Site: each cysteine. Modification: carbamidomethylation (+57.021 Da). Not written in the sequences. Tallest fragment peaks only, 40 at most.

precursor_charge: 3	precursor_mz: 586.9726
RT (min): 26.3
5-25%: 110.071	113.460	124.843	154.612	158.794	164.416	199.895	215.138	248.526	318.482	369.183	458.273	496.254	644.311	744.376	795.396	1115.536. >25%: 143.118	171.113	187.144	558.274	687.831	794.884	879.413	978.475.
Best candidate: GITISTAHVEYESPVR (confident)
Mods: none; Precursor mass error: +0.7 ppm; Explained intensity: 85%; Observed mass: 1757.896 Da; Order not fixed by the main ion series: G1-I2, T6-A7, E10-E12, S13-R16
Ions assigned:
mz,ion
458.273,y(4)
879.413,y(7) +EYE
978.475,y(8) +V
1115.536,y(9) +H
558.274,y(9)^2
644.311,y(11)^2 +TA
687.831,y(12)^2 +S
744.376,y(13)^2 +I
794.884,y(14)^2 +T
171.113,b(2) +GI
496.254,b(10)-18^2
143.118,a(2)
187.144,internal IT-28
215.138,internal IT
110.071,imm H

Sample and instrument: Proteins were subjected to digestion with trypsin. MS2 spectra: HCD, acquired on Q Exactive.